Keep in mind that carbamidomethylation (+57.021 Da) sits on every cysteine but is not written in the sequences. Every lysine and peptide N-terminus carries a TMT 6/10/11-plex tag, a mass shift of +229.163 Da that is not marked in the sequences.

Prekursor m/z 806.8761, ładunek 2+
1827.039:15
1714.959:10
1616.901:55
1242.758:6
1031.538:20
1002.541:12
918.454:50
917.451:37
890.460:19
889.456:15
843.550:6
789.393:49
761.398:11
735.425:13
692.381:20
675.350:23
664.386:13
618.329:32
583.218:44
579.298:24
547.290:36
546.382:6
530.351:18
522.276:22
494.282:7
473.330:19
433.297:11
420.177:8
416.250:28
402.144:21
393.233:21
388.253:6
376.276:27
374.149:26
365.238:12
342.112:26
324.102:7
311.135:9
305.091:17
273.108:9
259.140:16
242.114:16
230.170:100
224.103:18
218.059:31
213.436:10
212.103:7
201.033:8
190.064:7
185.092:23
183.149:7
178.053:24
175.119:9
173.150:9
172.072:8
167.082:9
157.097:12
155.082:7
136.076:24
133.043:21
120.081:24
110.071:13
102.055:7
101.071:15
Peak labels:
101.07,Q immonium
133.04,C(cam) immonium
136.08,Y immonium
224.10,internal PSG-18
230.17,cleaved tag
242.11,internal PSG
305.09,internal SGC
324.10,y2-18
342.11,y2
374.15,internal MAGN
388.25,a1
402.14,internal PSGC
416.25,b1
547.29,b2
583.22,y5
618.33,b3
675.35,b4
761.40,a5
789.39,b5
889.46,a6
917.45,b6
Plausible peptides: {"WMAGNQLPSGCY": "99%"}
Modifications: only the fixed ones
Elemental formula: C68[13C]4H106N17[15N]O20S2
Monoisotopic mass: 1611.7377 Da
Species: Homo sapiens
Cleavage: one end was not made by the enzyme
Residues the ladder does not order: P8-G10, C11-Y12

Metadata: Sample: Homo sapiens. Experimental condition: material: esophageal biopsy; multiplexed: Barrett's esophagus, paired adjacent normal and non-Barrett's control biopsies. The protease here was trypsin. MS instrument: Q Exactive HF-X. Processing: isotope clusters collapsed and converted to charge 1; other peaks left as measured.